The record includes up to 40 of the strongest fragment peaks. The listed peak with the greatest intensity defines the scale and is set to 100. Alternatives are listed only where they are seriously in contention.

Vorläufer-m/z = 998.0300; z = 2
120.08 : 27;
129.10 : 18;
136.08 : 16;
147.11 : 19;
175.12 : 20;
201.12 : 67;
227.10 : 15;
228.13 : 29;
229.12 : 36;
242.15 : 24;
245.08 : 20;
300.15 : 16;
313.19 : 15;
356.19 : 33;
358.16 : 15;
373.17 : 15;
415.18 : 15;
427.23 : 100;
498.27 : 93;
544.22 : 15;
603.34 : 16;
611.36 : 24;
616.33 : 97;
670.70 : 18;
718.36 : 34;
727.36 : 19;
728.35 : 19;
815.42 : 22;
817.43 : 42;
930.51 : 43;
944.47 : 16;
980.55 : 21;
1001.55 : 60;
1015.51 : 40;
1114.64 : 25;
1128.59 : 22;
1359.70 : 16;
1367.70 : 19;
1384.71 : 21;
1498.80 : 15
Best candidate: (carb)-ALQAAIQQLAEAQPEATAK
Est. probability: 90%
Modified residues: carbamylation on the N-terminus | Molecular formula: C85H143N25O30 | Monoisotopic mass: 1994.0433 Da | Mass error: +1.1 ppm | Bonds covered: 11 of 18 | Protein match: Stalled ribosome sensor GCN1 (GCN1, Q92616) | Location: 69-87 | Observed mass: 1994.045 Da | Order not fixed by the main ion series: A1-L2, A12-Q13, P14-A18
Ion assignments: 147.11 y1, 616.33 y6, 815.42 y8, 944.47 y9, 1015.51 y10, 1128.59 y11, 1384.71 y13, 228.13 b2, 356.19 b3, 427.23 b4, 498.27 b5, 611.36 b6, 980.55 b9, 129.10 y1-18, 201.12 y2-17, 727.36 y7-17, 227.10 internal-PE, 242.15 internal-LQ, 313.19 internal-LQA, 373.17 internal-EATA

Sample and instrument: The sample analysed here came from Homo sapiens. Digestion protease: trypsin. For these spectra the fragmentation method was HCD.